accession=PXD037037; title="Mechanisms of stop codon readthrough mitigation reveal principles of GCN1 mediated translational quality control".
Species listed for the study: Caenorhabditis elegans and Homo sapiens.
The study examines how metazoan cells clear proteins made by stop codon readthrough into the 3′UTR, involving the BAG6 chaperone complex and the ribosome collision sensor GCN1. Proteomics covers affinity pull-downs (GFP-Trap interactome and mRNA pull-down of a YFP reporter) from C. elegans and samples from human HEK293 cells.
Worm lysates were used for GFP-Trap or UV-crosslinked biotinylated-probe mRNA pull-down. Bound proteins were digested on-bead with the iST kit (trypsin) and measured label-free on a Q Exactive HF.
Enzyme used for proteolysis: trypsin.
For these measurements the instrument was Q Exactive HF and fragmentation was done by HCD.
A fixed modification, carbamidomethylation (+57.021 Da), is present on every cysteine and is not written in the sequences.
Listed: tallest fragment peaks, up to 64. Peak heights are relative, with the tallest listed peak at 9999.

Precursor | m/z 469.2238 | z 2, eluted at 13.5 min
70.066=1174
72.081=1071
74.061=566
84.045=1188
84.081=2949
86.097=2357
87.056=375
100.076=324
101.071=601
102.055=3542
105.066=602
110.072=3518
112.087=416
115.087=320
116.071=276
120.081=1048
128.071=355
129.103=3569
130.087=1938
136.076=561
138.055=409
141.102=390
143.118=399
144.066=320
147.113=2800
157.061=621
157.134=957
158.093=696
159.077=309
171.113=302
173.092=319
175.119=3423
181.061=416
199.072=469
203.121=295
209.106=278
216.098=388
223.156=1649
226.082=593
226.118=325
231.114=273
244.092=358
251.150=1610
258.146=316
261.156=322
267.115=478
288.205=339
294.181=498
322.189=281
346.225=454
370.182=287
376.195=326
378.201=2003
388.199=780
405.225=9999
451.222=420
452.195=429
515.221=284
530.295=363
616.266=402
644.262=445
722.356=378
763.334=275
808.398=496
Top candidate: ENKDEFR
Est. probability: 0.90
Formula: C39H60N12O15 | Theoretical neutral mass: 936.4301 Da | Error: +3.1 ppm | Bond coverage: 5 of 6 | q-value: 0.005 | From protein: CHK kinase-like domain-containing protein (CELE_T16G1.3, Q9XUP6) | Residues: 251-257 | Precursor neutral mass: 936.433 Da
Annotation: 84.045 imm E-H2O | 84.081 imm K-NH3 | 87.056 imm N | 102.055 a1 | 112.087 imm R-NH3 | 120.081 imm F | 158.093 y1-NH3 | 175.119 y1 | 216.098 a2 | 226.082 b2-H2O | 244.092 b2 | 322.189 y2 | 451.222 y3 | 616.266 b5 | 763.334 b6 | 808.398 y6